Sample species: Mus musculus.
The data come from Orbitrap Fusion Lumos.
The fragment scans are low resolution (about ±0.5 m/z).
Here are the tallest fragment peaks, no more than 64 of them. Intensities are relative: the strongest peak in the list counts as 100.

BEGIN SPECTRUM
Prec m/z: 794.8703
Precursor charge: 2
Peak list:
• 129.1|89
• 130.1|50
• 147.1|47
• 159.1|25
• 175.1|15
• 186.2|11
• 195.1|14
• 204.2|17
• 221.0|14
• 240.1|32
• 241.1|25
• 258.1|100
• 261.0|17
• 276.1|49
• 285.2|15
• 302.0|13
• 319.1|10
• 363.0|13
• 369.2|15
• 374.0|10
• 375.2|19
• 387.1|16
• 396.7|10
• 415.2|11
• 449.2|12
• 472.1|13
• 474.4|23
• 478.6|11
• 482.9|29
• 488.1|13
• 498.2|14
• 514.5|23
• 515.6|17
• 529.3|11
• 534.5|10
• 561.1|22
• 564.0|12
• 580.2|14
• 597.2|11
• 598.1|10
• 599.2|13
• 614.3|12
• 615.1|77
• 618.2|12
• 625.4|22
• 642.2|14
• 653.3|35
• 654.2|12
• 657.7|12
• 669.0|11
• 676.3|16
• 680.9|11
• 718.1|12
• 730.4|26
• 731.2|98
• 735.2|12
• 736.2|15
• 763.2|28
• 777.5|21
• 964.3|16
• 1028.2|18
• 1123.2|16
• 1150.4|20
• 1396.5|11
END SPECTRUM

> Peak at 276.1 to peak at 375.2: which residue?
Measured gap 99.1 versus residue mass 99.1: a match to valine (V).

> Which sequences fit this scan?
KEEEHM(ox)IDWVEK [99%]

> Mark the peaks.
b2 258.1, y11^2 731.2, y1-18 129.1, y2 276.1, y1 147.1, b5 653.3, b2-18 240.1, imm. W 159.1, y4 561.1, a5 625.4, y3 375.2, b3 387.1, y5 676.3, b3-18 369.2, b4-18 498.2, b5 M+1 654.2

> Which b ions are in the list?
b2, b3 and b5.

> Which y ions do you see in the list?
y1, y2, y3, y4, y5 and y11.

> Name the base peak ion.
The identity of the m/z 258.1 peak is b2: the first 2 residues (KE), charge 1+.

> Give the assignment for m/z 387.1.
m/z 387.1 is identified as b3, representing the first 3 residues (KEE), charge 1+.